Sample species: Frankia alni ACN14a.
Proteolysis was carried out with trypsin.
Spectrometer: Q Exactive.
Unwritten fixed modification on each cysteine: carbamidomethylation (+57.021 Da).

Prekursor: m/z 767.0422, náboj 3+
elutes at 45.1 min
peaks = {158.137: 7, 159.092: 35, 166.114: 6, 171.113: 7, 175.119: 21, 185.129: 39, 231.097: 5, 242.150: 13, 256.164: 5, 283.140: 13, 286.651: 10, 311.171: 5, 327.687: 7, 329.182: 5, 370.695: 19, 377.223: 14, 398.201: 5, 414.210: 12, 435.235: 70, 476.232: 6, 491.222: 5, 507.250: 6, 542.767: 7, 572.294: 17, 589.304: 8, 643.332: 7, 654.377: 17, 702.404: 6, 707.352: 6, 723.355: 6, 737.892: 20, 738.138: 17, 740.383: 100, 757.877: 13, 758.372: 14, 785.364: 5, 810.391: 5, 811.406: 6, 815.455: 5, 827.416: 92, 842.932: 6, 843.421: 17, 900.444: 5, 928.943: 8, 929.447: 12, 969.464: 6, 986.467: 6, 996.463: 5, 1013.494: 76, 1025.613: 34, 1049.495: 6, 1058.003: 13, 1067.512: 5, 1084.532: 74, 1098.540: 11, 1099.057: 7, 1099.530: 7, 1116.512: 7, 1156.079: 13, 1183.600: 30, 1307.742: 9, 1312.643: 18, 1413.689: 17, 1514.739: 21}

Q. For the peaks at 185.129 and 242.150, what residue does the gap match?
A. The observed gap, 57.021, agrees with the residue mass of glycine (G), 57.021.

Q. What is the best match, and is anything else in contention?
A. ALGSNGDGLTTEVAWSPAHPYR, 99%

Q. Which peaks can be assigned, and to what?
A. 159.092 (immonium W) | 171.113 (int(LG)) | 175.119 (y1) | 185.129 (b2) | 231.097 (int(TE)) | 242.150 (b3) | 286.651 (y4 2+) | 311.171 (b4-H2O) | 329.182 (b4) | 370.695 (y6 2+) | 414.210 (y7 2+) | 435.235 (y3) | 507.250 (y8 2+) | 542.767 (y9 2+) | 572.294 (y4) | 643.332 (y5) | 707.352 (y12 2+) | 723.355 (y6-NH3) | 740.383 (y6) | 757.877 (y13 2+) | 758.372 (y13 2+ isotope) | 810.391 (y7-NH3) | 827.416 (y7) | 842.932 (y15 2+) | 900.444 (y16 2+) | 928.943 (y17 2+) | 929.447 (y17 2+ isotope) | 969.464 (b11-H2O) | 996.463 (y8-NH3) | 1013.494 (y8) | 1049.495 (y20-NH3 2+) | 1058.003 (y20 2+) | 1067.512 (y9-NH3) | 1084.532 (y9) | 1116.512 (b12) | 1183.600 (y10) | 1312.643 (y11) | 1413.689 (y12) | 1514.739 (y13)

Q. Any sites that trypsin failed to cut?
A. No, none.

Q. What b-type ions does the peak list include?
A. b2, b3, b4 and b12.

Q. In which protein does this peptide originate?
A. ABC transporter substrate-binding protein (FRAAL1144, Q0RRL1), residues 264 to 285.

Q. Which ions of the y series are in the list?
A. y1, y3, y4, y5, y6, y7, y8, y9, y10, y11, y12, y13, y15, y16, y17 and y20.